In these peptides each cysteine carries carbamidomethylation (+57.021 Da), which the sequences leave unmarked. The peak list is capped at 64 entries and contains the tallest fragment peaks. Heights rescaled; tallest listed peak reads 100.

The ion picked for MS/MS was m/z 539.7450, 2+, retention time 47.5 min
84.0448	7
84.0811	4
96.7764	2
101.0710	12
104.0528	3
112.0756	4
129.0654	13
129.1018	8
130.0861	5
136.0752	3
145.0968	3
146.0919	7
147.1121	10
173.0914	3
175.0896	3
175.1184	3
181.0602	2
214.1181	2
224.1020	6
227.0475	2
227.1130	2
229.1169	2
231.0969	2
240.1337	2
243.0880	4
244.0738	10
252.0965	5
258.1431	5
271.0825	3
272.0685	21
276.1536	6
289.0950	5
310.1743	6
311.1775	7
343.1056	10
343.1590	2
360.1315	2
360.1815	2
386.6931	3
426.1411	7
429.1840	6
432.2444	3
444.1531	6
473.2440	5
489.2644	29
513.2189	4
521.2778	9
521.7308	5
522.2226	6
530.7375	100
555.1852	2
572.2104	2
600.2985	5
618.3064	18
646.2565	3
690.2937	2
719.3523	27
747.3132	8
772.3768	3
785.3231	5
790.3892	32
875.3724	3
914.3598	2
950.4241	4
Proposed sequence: QCATEGK(+27.99)EK
Confidence: highly likely, 90%
Lower-ranked matches: -
Explained intensity: 70%
Bonds covered: 8 of 8
Stretches of unproven order: none
Interpreted peaks: 84.0448 E-18 immonium; 84.0811 K-17 immonium; 101.0710 a1; 129.1018 y1-18; 130.0861 y1-17; 145.0968 internal AT-28; 147.1121 y1; 173.0914 internal AT; 214.1181 internal GK(+27.99); 231.0969 internal TE; 258.1431 y2-18; 271.0825 b2-18; 272.0685 b2-17; 276.1536 y2; 289.0950 b2; 343.1056 b3-17; 343.1590 internal EGK(+27.99); 360.1315 b3; 360.1815 y6^2+; 386.6931 y7-18^2+; 432.2444 y3; 444.1531 b4-17; 489.2644 y4; 530.7375 precursor-18^2+; 572.2104 b5-18; 600.2985 y5-18; 618.3064 y5; 719.3523 y6; 772.3768 y7-18; 785.3231 b7-18; 790.3892 y7; 914.3598 b8-18; 950.4241 y8

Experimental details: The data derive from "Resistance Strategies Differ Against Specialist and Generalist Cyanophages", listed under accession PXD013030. Experimental condition: organism: Synechococcus; treatment: cyanophage infection. Peptides were produced with trypsin as the protease. The instrument in this experiment was Q Exactive; ions were fragmented by HCD.